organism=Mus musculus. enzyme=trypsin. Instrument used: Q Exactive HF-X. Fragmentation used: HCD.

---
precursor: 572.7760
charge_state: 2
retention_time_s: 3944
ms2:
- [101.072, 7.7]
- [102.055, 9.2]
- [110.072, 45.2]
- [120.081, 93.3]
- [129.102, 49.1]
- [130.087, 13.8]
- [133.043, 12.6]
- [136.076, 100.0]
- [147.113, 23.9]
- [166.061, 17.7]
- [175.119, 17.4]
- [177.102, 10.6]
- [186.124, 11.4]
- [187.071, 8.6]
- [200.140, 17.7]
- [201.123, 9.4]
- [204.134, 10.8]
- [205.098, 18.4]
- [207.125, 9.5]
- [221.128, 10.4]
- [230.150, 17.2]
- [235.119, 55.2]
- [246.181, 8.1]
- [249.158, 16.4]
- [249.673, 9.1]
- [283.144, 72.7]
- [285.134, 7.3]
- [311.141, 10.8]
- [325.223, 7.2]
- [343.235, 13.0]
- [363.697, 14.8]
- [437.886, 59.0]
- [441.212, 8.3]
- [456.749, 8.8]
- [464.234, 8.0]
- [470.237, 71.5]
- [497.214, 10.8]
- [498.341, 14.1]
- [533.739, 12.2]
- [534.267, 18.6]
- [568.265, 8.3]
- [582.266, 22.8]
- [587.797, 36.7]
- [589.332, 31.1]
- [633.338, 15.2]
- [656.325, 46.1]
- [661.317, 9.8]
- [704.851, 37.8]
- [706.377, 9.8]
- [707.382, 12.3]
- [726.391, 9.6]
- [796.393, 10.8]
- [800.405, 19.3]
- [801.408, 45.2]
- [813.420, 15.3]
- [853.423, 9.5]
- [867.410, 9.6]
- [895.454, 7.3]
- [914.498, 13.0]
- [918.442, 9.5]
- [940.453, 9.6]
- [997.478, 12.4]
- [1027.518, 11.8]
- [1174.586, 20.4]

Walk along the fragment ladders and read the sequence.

Precursor m/z 572.7760 at 2+ works out to 1143.537 Da neutral mass.

y ladder, starting at 19.018 for water plus a proton, read from the C-terminus:
y1 147.113: +128.095 = K
y2 204.134: +57.021 = G
y? 534.267: +330.133 = an unresolved gap
y? 633.338: +99.071 = V
y? 796.393: +163.055 = Y
y? 853.423: +57.030 = G
y? 940.453: +87.030 = S
y? 997.478: +57.025 = G
From: last y ion; to: whole peptide (MH+); difference: 147.07 = F

What the steps support is FGSGYV<330.133>GK; they leave the rest open.

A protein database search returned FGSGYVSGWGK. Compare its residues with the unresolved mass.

Gap 330.133 -> SGW (330.133)
The whole peptide comes to 1143.535 Da, against 1143.537 measured.

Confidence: 99%
Fragment ions:
imm F: 120.081
y1-H2O: 129.102
y1-NH3: 130.087
imm Y: 136.076
y1: 147.113
a2: 177.102
y2-H2O: 186.124
y2: 204.134
b2: 205.098
y5: 534.267
y6: 633.338
y7: 796.393
y8: 853.423
y9: 940.453
y10: 997.478